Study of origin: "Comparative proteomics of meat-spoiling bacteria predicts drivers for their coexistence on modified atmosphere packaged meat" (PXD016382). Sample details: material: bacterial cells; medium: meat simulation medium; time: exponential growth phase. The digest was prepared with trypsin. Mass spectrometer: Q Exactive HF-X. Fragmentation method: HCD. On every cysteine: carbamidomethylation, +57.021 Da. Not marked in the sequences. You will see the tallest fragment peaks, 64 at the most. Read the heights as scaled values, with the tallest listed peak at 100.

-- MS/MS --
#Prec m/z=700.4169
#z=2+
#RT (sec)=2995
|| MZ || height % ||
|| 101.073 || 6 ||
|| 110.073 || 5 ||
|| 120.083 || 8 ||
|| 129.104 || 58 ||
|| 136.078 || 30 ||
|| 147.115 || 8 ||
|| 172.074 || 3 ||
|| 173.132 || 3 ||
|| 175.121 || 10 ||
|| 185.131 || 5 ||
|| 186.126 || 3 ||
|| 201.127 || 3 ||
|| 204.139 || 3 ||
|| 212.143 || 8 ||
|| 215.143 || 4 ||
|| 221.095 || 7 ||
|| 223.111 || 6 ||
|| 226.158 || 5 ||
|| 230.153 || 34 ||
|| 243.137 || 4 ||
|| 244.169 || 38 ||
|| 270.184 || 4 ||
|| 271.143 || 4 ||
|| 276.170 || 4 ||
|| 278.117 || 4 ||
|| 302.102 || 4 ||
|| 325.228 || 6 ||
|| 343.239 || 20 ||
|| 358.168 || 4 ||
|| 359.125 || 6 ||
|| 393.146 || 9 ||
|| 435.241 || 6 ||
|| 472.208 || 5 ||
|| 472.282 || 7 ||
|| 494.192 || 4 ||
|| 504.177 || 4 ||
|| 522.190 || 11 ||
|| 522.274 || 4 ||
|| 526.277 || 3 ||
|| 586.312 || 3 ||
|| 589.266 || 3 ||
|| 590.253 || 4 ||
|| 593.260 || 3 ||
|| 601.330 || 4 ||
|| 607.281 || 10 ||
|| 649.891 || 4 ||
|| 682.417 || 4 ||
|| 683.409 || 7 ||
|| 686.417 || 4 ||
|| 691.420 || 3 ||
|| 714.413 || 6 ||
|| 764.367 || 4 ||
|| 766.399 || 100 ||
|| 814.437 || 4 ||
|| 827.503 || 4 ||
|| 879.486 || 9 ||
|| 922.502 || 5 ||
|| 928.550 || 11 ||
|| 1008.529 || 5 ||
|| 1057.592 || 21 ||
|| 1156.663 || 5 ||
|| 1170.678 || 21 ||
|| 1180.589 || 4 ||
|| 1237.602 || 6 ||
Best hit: TKIETLIEEVPK
Assignment confidence: 0.99
Alternatives: n/a
Modifications: none; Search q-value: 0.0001; Neutral mass: 1398.819 Da; Order taken from the database: none
Peak identities:
147.12: y1 +K
244.17: y2 +P
601.33: y5 +EEV
714.41: y6 +I
827.50: y7 +L
1170.68: y10 +IET
649.89: y11^2 +K
230.15: b2 +TK
343.24: b3 +I
472.28: b4 +E
686.42: b6 +TL
928.55: b8 +IE
1057.59: b9 +E
1156.66: b10 +V
129.10: y1-18
226.16: y2-18
212.14: b2-18
325.23: b3-18
358.17: int(EEV)